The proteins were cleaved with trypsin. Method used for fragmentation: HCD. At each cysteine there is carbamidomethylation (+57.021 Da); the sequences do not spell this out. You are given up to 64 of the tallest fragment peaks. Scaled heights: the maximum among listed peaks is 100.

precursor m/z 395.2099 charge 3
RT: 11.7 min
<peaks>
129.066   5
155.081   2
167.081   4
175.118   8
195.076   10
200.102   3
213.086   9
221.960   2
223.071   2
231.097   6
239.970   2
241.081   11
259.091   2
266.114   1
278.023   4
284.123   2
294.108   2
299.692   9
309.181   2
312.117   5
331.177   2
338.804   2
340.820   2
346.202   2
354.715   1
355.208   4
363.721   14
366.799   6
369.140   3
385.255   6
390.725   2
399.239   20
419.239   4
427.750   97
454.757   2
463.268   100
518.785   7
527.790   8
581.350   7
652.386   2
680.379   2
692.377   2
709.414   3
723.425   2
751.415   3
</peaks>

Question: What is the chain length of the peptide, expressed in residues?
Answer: Peptide length = 11 residues.

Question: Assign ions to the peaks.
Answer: 463.268 = y9++, 427.750 = y8++, 399.239 = y7++, 363.721 = y6++, 241.081 = b2-H2O+, 299.692 = y5++, 527.790 = y10++, 175.118 = y1+, 518.785 = y10-H2O++, 581.350 = y5-NH3+, 231.097 = a2+, 385.255 = y3+, 129.066 = internal-AG, 312.117 = b3-H2O+, 355.208 = y6-NH3++, 419.239 = y8-NH3++, 709.414 = y6-NH3+, 369.140 = b4-H2O+, 200.102 = internal-AQ, 454.757 = y9-NH3++, 309.181 = y9+++, 259.091 = b2+, 390.725 = y7-NH3++

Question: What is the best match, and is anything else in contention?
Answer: EEAGAQGRPLR
Probability: 99%